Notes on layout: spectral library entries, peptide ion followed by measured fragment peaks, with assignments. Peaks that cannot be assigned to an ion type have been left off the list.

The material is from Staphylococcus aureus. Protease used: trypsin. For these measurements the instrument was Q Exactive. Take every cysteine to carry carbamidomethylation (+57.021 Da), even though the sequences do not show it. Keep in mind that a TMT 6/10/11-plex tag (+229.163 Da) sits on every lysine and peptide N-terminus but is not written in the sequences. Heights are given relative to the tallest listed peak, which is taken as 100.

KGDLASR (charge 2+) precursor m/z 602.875
112.087, 8 [R-NH3 immonium]
158.093, 6 [y(1)-NH3]
175.119, 42 [y(1)]
230.170, 39 [cleaved tag]
245.124, 5 [y(2)-NH3]
262.151, 3 [y(2)]
333.188, 4 [y(3)]
428.261, 4 [y(4)-H2O]
436.784, 6 [b(4) 2+]
446.272, 93 [y(4)]
472.303, 13 [b(5) 2+]
515.821, 8 [b(6) 2+]
544.271, 3 [y(5)-NH3]
559.434, 3 [a(1)]
587.428, 8 [b(1)]
593.870, 28 [prec-H2O 2+]
618.322, 8 [y(6)]
759.476, 100 [b(3)]
872.563, 6 [b(4)]
915.608, 3 [a(5)]
943.598, 7 [b(5)]
1012.615, 3 [b(6)-H2O]
How sure: near certain

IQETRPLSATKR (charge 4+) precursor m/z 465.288
101.071, 5 [Q immonium]
102.055, 6 [E immonium]
112.087, 16 [R-NH3 immonium]
158.092, 6 [y(1)-NH3]
175.119, 39 [y(1)]
183.149, 9 [internal-PL-CO]
211.144, 4 [internal-PL]
230.170, 40 [cleaved tag]
258.156, 4 [internal-TR]
315.259, 10 [a(1)]
343.254, 26 [b(1)]
471.312, 37 [b(2)]
515.349, 7 [y(2)-NH3]
572.360, 21 [a(3)]
583.328, 4 [b(3)-NH3]
600.355, 53 [b(3)]
616.397, 6 [y(3)-NH3]
701.402, 5 [b(4)]
791.493, 18 [y(5)]
840.476, 6 [b(5)-NH3]
857.504, 20 [b(5)]
904.577, 14 [y(6)]
983.622, 4 [y(7)-H2O]
1001.630, 100 [y(7)]
1067.641, 8 [b(7)]
1126.676, 5 [a(8)]
1140.705, 13 [y(8)-NH3]
1154.672, 11 [b(8)]
1197.712, 11 [a(9)]
1225.708, 7 [b(9)]
1240.768, 4 [y(9)-H2O]
1241.752, 9 [y(9)-NH3]
1258.778, 91 [y(9)]
1370.791, 7 [y(10)-NH3]
1498.854, 11 [y(11)-NH3]
1515.879, 19 [y(11)]
How sure: near certain

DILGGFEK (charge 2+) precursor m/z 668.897
102.055, 2 [E immonium]
120.081, 9 [F immonium]
230.170, 81 [cleaved tag]
345.197, 100 [b(1)]
376.276, 42 [y(1)]
430.286, 28 [a(2)]
458.281, 57 [b(2)]
487.307, 3 [y(2)-H2O]
505.318, 18 [y(2)]
543.371, 8 [a(3)]
571.365, 40 [b(3)]
628.387, 19 [b(4)]
652.386, 10 [y(3)]
657.414, 2 [a(5)]
659.892, 9 [prec-H2O 2+]
685.408, 18 [b(5)]
709.408, 22 [y(4)]
748.416, 2 [y(5)-H2O]
766.429, 70 [y(5)]
804.481, 13 [a(6)]
832.476, 17 [b(6)]
861.503, 2 [y(6)-H2O]
879.513, 47 [y(6)]
933.524, 5 [a(7)]
961.519, 23 [b(7)]
992.598, 33 [y(7)]
How sure: near certain